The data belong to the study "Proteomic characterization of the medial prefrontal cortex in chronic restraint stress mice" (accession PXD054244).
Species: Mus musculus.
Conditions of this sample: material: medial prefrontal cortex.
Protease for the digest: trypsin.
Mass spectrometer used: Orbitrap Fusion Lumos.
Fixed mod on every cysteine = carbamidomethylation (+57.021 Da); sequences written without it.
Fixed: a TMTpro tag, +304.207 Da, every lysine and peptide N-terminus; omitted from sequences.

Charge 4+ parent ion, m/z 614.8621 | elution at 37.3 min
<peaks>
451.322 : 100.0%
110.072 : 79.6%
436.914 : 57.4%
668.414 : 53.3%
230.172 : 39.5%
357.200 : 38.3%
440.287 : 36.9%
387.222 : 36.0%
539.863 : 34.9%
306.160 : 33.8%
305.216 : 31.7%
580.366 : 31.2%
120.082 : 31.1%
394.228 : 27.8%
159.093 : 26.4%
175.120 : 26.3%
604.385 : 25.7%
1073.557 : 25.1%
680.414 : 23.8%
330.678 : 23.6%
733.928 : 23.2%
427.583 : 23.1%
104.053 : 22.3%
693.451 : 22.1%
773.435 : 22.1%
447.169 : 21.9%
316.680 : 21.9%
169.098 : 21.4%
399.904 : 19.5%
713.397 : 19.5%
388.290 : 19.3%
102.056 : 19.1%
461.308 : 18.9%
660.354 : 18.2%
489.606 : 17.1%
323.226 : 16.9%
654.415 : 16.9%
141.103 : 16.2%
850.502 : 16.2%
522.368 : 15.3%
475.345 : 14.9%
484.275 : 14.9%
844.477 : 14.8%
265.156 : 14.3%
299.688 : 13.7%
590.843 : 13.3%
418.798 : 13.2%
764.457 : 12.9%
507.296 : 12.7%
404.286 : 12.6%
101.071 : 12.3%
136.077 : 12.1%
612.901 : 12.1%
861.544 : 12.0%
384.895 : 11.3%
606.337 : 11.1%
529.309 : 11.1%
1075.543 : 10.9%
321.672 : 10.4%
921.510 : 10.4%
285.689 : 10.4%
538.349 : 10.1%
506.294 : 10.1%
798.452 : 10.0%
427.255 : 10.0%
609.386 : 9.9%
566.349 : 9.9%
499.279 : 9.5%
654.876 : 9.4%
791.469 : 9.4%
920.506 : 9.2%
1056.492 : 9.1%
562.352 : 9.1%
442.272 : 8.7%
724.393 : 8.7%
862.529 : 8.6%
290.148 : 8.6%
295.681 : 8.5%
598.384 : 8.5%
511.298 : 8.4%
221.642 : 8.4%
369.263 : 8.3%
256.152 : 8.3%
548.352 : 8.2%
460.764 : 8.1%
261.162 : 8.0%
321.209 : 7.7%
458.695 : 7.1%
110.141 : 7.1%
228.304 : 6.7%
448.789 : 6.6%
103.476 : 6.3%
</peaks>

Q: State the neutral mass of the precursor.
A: 2455.419 Da, i.e. (m/z − 1.00728) × 4.

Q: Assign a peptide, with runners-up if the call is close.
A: KVIEEQMEPALEK (almost certain)

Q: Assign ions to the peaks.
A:
101.071: Q immonium
102.056: E immonium
104.053: M immonium
305.216: intact tag
369.263: b1++
418.798: b2++
451.322: y1
475.345: b3++
539.863: b4++
562.352: y2-H2O
580.366: y2
604.385: b5++
668.414: b6++
693.451: y3
733.928: b7++
798.452: b8++
861.544: y5